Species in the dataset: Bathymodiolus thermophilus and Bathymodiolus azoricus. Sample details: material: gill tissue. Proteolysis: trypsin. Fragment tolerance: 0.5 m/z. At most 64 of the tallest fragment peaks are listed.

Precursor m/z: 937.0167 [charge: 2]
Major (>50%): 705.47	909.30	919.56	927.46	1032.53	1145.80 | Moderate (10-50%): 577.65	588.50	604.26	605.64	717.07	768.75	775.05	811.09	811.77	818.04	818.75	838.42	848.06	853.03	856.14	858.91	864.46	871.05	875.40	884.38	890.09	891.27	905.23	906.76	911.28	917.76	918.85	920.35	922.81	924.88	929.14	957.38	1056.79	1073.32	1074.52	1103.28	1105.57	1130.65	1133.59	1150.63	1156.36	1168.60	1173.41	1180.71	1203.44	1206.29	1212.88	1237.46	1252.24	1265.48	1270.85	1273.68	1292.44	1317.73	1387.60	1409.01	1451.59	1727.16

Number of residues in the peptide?
17 residues long.

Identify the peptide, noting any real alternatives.
VGESLNQLITLTSLQEK
Confidence in the match: 99%

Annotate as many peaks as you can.
  604.26 y5
  705.47 y6
  919.56 y8
  1032.53 y9
  1145.80 y10
  1273.68 y11
  1387.60 y12
  858.91 y15++
  1168.60 b11
  1150.63 b11-H2O

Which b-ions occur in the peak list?
b11.

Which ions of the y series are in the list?
y5, y6, y8, y9, y10, y11, y12 and y15.

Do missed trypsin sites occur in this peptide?
No missed sites.